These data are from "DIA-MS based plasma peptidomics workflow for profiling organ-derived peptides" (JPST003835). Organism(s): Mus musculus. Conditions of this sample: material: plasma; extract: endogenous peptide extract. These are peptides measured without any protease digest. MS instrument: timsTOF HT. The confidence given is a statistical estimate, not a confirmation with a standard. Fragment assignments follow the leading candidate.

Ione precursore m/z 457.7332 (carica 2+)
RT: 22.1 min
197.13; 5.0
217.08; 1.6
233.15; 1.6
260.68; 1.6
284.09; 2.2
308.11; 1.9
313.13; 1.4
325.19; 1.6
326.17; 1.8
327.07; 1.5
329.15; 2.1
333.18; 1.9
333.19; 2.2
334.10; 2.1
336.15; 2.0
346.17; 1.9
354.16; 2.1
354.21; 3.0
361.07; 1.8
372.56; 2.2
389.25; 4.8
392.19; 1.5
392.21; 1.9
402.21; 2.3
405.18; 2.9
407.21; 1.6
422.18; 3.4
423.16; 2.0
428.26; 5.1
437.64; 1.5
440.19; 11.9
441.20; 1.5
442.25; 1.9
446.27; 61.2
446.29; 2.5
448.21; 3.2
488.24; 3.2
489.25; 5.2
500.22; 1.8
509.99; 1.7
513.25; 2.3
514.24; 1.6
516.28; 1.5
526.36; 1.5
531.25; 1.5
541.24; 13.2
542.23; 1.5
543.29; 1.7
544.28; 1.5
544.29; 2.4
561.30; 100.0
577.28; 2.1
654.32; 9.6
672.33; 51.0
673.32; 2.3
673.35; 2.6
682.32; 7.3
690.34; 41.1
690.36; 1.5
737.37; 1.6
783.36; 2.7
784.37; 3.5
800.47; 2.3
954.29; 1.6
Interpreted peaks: y3 +RTL = 389.25; y4 +G = 446.27; y5 +D = 561.30; y6 +E = 690.34; b3 +[Gln->pyro-Glu]-QLE = 354.16; b6 +DGR = 682.32; b7 +T = 783.36; b7++ = 392.19; y4-H2O = 428.26; y5-H2O = 543.29; y5-NH3 = 544.28; y6-H2O = 672.33; y6-NH3 = 673.32; a2 = 197.13; a3 = 326.17; a6 = 654.32
Possible peptides:
* [Gln->pyro-Glu]-QLEDGRTL (confidence 0.99)
Modifications: cyclisation to pyroglutamate on the N-terminus
Chemical formula: C38H63N11O15
Theoretical neutral mass: 913.4505 Da
Precursor mass error: +1.5 ppm
Intensity explained: 71%
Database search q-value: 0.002
Neutral mass: 913.452 Da
Residues the ladder does not order: Q1-L2